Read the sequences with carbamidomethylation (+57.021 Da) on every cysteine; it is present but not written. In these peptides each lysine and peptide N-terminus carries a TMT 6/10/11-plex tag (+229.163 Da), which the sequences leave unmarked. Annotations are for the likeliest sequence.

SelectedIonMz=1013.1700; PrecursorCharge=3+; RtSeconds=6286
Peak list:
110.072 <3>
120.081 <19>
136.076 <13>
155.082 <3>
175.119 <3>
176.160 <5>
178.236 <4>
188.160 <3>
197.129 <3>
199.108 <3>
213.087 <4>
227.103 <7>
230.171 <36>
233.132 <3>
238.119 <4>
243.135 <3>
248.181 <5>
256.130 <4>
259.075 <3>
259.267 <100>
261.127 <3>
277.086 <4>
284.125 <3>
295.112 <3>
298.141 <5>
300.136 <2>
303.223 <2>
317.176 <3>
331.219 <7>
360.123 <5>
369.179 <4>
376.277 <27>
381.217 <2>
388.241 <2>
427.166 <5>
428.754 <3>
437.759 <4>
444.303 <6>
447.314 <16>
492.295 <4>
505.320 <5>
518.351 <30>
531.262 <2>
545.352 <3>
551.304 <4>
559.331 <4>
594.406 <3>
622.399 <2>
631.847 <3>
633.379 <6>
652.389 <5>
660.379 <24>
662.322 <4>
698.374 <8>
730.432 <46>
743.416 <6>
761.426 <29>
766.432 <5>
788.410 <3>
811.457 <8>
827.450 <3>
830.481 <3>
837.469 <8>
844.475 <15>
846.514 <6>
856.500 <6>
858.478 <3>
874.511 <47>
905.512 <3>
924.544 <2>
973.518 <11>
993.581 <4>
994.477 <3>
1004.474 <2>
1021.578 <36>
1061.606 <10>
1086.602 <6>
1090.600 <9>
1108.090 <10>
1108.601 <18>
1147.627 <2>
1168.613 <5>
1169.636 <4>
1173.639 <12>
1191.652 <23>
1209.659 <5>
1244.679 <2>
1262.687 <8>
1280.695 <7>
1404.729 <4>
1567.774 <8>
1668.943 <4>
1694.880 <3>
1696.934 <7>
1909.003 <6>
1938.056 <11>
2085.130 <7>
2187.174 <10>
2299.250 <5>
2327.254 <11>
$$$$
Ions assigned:
immonium F 120.081
int PD 213.087
intact tag 230.171
int M(ox)L-CO 233.132
int LE 243.135
int M(ox)E-H2O 259.075
int M(ox)L 261.127
int M(ox)E 277.086
int PDA 284.125
int FM(ox) 295.112
a1 303.223
b1 331.219
y1 376.277
b2 444.303
y2 447.314
y3 518.351
b3 545.352
y4 633.379
b4 660.379
y5 730.432
b5-H2O 743.416
b5 761.426
y6-NH3 827.450
y6 844.475
a6 846.514
b6-H2O 856.500
b6 874.511
y7 973.518
a7 993.581
b7 1021.578
y8 1086.602
b8-H2O 1090.600
y9-CH4SO 1169.636
b9-H2O 1191.652
b9 1209.659
b10-H2O 1262.687
b10 1280.695
Best match: TITDTLFSTAM(ox)ETFM(ox)LENPDAAK
Match confidence: high, 90%
Modified residues: oxidation on M11 and oxidation on M15
Elemental formula: C127[13C]8H215N27[15N]2O45S2
Mass error: -6.4 ppm
Matched intensity: 53%
Bond coverage: 17 of 22
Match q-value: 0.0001
Source protein: DNA gyrase subunit B (gyrB, P05652)
Residues: 351-373
Taxon: Bacillus subtilis
Precursor neutral mass: 3036.488 Da
Residues the ladder does not order: S8-T9, M11-M15
Likely interfering peptide: TGYFLLEDGNKIEFELYPEAAPGTVANFEK, charge 4, m/z 1013.29; its peaks: b2 388.241, y2 505.320, b3 551.304, y3 652.389, b4 698.374, y4 766.432, b5 811.457, y5 837.469, b6 924.544, b8 1168.613, b11 1696.934

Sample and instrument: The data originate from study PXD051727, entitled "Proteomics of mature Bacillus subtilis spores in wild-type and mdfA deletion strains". The analysed material came from Bacillus subtilis PY79. Sample conditions: strain: PY79; material: mature spores; extract: high pH reversed-phase peptide fraction; fraction: 4. The digest was prepared with trypsin. The spectra were recorded on Orbitrap Fusion.